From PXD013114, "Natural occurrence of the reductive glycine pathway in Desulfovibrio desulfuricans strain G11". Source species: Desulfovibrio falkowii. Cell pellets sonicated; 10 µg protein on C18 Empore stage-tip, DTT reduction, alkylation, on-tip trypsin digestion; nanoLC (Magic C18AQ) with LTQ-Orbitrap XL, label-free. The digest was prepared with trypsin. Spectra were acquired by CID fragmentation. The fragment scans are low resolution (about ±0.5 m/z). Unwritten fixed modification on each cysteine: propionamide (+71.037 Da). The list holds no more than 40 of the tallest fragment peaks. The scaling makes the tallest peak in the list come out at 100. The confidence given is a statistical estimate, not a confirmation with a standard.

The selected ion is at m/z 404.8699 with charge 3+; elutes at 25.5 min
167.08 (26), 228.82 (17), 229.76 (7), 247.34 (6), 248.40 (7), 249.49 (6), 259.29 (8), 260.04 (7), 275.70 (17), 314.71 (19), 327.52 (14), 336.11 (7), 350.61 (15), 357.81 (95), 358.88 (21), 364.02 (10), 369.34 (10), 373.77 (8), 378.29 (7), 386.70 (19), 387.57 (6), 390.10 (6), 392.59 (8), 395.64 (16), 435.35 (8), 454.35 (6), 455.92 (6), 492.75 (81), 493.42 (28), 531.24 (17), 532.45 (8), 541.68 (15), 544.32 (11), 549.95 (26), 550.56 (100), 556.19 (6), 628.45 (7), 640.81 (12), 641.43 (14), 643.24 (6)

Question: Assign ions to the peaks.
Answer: 550.56: y10++ | 492.75: y9++ | 228.82: y4++ | 544.32: b5 | 369.34: y3 | 435.35: y8++

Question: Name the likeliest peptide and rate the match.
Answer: IDDSINVSGHR, almost certain, 99%

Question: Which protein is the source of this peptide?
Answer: Acetate--CoA ligase (acs, A0ABQ0E5F7), residues 529 to 539.

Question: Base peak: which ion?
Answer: m/z: 550.56 | Ion: y10++ | Description: the last 10 residues (DDSINVSGHR), charge 2+

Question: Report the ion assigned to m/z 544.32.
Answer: m/z 544.32 is due to b5, that is, the first 5 residues (IDDSI), charge 1+.

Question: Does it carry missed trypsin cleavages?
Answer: No missed sites.